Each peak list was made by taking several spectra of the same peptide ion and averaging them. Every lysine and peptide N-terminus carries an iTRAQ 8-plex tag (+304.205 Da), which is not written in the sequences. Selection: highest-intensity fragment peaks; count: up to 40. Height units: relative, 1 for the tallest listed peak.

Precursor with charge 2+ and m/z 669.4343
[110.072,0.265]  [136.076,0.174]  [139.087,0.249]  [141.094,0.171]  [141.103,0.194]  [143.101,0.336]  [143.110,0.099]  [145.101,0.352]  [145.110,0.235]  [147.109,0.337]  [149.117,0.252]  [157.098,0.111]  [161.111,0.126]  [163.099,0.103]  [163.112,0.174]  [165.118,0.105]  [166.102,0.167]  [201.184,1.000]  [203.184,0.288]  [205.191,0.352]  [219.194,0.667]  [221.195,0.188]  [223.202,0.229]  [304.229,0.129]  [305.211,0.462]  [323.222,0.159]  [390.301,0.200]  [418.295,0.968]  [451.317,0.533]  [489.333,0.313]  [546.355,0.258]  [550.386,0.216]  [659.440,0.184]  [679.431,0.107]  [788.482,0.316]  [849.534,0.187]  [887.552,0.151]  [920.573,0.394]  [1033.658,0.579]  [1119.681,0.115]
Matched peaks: {"451.317": "y1 +K", "550.386": "y2 +V", "679.431": "y3 +E", "849.534": "y5 +GL", "920.573": "y6 +A", "418.295": "b1 +I", "489.333": "b2 +A", "546.355": "b3 +G", "659.440": "b4 +L", "788.482": "b5 +E", "887.552": "b6 +V", "390.301": "a1", "305.211": "intact tag"}
Assignment: IAGLEVK (confidence 0.99)
Modified residues: only the fixed ones
Calculated mass: 1336.8540 Da
Cleavages seen: 6 of 6
Stretches of unproven order: none

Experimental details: This sample is of Escherichia coli origin. The spectra were recorded with HCD fragmentation.